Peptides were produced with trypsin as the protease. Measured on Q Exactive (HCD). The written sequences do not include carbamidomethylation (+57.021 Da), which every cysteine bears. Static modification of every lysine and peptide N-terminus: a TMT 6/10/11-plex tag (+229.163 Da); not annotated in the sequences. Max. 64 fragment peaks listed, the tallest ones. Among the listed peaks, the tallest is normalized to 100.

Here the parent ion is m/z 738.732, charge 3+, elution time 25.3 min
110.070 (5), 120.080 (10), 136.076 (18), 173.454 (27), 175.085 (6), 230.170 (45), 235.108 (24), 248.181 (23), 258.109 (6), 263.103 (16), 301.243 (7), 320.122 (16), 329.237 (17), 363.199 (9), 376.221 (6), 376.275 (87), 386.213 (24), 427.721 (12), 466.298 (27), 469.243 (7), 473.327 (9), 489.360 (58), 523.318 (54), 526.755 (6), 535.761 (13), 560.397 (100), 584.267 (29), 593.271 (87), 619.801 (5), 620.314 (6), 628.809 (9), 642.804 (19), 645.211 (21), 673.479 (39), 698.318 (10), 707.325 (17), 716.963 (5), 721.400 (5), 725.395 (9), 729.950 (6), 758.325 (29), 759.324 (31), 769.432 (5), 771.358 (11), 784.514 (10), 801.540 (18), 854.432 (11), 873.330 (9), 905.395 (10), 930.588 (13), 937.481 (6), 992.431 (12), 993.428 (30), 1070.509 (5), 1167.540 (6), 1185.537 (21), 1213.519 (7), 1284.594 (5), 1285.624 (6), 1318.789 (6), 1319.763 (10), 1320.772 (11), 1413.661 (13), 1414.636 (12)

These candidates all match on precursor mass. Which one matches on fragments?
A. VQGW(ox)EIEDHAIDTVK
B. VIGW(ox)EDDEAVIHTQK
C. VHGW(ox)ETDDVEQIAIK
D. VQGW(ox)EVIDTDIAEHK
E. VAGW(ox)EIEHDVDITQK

Candidate C: VHGW(ox)ETDDVEQIAIK.

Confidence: probable, 90%
Peak labels:
110.07	imm(H)
230.17	tag ion
258.11	EQ internal
301.24	a1
329.24	b1
363.20	b4²⁺
376.28	y1
427.72	b5²⁺
466.30	b2
469.24	b6-H2O²⁺
489.36	y2
523.32	b3
526.76	b7-H2O²⁺
535.76	b7²⁺
560.40	y3
584.27	b8-H2O²⁺
593.27	b8²⁺
642.80	b9²⁺
673.48	y4
698.32	b10-H2O²⁺
707.33	b10²⁺
725.40	b4
771.36	b11²⁺
784.51	y5-NH3
801.54	y5
854.43	b5
930.59	y6
937.48	b6-H2O
1070.51	b7
1167.54	b8-H2O
1185.54	b8
1284.59	b9
1413.66	b10